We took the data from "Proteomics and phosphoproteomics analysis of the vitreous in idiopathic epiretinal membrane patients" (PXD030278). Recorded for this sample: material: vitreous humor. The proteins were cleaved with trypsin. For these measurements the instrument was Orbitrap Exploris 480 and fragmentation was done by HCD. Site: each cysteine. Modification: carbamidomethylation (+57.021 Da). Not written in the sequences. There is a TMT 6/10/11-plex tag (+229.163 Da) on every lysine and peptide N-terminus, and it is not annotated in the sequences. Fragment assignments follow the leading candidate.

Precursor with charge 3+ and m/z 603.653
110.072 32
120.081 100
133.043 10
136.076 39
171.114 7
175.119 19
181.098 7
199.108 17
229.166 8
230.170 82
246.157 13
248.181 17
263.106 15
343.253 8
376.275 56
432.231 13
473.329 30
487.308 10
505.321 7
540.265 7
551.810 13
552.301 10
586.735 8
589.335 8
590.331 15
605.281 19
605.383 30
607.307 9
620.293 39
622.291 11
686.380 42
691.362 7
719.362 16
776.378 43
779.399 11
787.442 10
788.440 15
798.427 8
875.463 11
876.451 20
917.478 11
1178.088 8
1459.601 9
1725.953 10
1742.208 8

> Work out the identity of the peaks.
ion	m/z
F immonium	120.081
y1	175.119
whole tag	230.170
y2	246.157
b2	432.231
y5	589.335
b4	620.293
y6	686.380
b5	719.362
b6	776.378
y7	787.442
b7	875.463
y8-NH3	917.478

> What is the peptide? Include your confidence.
SDMGVGVFTPTIEAR
Match confidence: 0.99
Runners-up: none close

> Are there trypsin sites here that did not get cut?
There are none.

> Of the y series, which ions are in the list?
y1, y2, y5, y6 and y7.

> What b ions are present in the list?
b2, b4, b5, b6 and b7.